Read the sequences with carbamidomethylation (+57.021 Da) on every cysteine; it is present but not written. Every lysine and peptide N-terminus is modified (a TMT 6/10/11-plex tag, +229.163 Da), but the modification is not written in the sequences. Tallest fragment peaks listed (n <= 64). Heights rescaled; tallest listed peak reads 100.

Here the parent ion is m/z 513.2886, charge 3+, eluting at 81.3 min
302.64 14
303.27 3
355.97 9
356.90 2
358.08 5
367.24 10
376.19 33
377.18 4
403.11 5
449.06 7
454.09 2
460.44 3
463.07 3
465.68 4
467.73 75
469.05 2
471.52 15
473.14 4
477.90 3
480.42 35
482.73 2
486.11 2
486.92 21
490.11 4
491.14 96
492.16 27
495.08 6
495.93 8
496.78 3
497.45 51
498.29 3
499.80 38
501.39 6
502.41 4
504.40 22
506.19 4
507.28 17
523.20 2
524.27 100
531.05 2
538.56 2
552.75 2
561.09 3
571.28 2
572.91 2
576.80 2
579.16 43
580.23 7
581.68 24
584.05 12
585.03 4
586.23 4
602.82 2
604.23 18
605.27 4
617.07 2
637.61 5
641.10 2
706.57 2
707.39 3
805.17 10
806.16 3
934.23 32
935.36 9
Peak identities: y3^2+ 302.64; y4^2+ 367.24; y1 376.19; y1 isotope 377.18; b5^2+ 403.11; b6^2+ 467.73; y6-H2O^2+ or y6-NH3^2+ 471.52; y2-H2O 473.14; y6^2+ 480.42; y2 491.14; y2 isotope 492.16; precursor-H2O^3+ 507.28; b7^2+ 524.27; b3 579.16; b3 isotope 580.23; b8^2+ 581.68; y3-H2O 586.23; y3 604.23; y3 isotope 605.27; b5 805.17; b5 isotope 806.16; b6 934.23; b6 isotope 935.36
Putative peptide: YSVPEEIDK - low, 50% / YSVPEELDK - low, 50%
The sequence fits with Ile and with Leu.

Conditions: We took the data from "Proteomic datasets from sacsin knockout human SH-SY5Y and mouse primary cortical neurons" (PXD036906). The biological source of the sample is Mus musculus. Digestion was done with trypsin. Spectra were acquired by CID fragmentation. Fragment masses are of low resolution, good to about 0.5 m/z.